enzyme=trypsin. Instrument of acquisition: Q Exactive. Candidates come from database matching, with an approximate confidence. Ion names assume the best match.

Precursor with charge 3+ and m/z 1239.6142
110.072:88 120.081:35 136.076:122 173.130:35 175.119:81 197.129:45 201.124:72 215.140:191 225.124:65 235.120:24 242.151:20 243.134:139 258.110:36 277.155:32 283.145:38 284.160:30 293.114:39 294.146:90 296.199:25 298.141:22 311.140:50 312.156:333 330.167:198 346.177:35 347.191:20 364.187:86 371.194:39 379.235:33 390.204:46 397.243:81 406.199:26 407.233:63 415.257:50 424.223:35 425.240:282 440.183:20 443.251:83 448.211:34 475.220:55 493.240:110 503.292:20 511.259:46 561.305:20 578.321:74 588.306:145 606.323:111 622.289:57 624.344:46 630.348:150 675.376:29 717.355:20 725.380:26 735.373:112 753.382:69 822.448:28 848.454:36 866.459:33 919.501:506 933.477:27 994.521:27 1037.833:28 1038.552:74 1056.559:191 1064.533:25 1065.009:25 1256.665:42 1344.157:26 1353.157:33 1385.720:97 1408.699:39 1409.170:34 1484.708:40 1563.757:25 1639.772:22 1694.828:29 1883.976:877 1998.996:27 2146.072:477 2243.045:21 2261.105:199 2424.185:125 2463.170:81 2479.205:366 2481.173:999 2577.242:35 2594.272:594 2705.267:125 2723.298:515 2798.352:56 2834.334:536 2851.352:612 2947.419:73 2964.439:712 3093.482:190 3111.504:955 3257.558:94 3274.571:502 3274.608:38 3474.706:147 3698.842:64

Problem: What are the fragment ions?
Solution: 175.119: y1 | 503.292: y4 | 675.376: y6 | 822.448: y7 | 919.501: y8 | 1056.559: y9 | 578.321: y10++ | 1256.665: y11 | 1385.720: y12 | 1883.976: y17 | 1998.996: y18 | 2146.072: y19 | 2261.105: y20 | 2424.185: y21 | 2481.173: y22 | 2594.272: y23 | 2723.298: y24 | 2851.352: y25 | 2964.439: y26 | 3111.504: y27 | 3274.571: y28 | 3474.706: y30 | 243.134: b2 | 330.167: b3 | 443.251: b4 | 606.323: b5 | 753.382: b6 | 866.459: b7 | 994.521: b8 | 2798.352: b24 | 1038.552: y9-H2O | 933.477: y17-H2O++ | 1064.533: y19-H2O++ | 1065.009: y19-NH3++ | 2243.045: y20-H2O | 2463.170: y22-H2O | 2577.242: y23-NH3 | 2705.267: y24-H2O | 1353.157: y24-H2O++ | 2834.334: y25-NH3 | 2947.419: y26-NH3 | 3093.482: y27-H2O | 3257.558: y28-NH3 | 225.124: b2-H2O | 312.156: b3-H2O | 425.240: b4-H2O | 588.306: b5-H2O | 735.373: b6-H2O | 848.454: b7-H2O | 215.140: a2 | 415.257: a4 | 173.130: LS-CO internal | 201.124: LS internal | 235.120: HP internal | 242.151: LQ internal | 258.110: QE internal | 277.155: LY internal | 283.145: YF-CO internal | 311.140: YF internal | 346.177: SLY-H2O internal | 364.187: SLY internal | 371.194: LQE internal | 424.223: LYF internal | 511.259: SLYF internal | 110.072: imm H | 120.081: imm F | 136.076: imm Y

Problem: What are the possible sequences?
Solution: ELSLYFLQELGYDFDGGRLDETVHPFATTLNR (prob. 0.99)

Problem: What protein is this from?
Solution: Carboxypeptidase 1 (ypwA, P50848), residues 211 to 242.